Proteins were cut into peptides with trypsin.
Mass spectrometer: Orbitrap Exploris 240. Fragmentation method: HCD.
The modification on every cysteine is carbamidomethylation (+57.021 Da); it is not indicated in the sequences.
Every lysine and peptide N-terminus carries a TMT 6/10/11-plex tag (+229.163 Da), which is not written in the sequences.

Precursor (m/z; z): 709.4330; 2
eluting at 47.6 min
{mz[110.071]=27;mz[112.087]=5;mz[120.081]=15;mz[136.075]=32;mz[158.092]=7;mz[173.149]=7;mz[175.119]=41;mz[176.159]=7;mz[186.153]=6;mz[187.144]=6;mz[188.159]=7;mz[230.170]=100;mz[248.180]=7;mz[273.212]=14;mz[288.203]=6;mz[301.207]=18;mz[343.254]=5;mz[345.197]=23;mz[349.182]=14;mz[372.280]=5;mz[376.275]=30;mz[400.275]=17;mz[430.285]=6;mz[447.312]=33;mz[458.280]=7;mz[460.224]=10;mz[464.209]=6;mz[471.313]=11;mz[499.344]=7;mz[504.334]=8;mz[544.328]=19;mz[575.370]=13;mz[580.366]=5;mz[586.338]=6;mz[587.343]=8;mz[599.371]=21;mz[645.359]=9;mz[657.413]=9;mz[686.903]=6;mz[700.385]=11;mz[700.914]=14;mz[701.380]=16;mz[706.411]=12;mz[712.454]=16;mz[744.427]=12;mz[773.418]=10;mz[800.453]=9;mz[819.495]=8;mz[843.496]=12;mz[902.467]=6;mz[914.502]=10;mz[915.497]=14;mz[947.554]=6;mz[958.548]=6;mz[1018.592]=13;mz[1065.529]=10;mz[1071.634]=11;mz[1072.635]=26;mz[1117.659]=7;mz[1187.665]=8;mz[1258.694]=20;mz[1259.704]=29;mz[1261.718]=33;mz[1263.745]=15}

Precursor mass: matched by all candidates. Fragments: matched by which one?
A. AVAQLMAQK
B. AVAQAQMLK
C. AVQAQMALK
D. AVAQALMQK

Answer: A, AVAQLMAQK. Looking at matched b and y ions, we get 14 for A, 9 for B, 7 for C and 10 for D.

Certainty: 99%
Explained peaks: intact tag 230.17; a1 273.21; b1 301.21; y4-NH3^2 345.20; a2 372.28; y1 376.28; b2 400.28; b3 471.31; y2 504.33; y3 575.37; b4 599.37; p-NH3^2 700.91; y4 706.41; b5 712.45; y5 819.50; b6 843.50; y6 947.55; y7 1018.59; y8 1117.66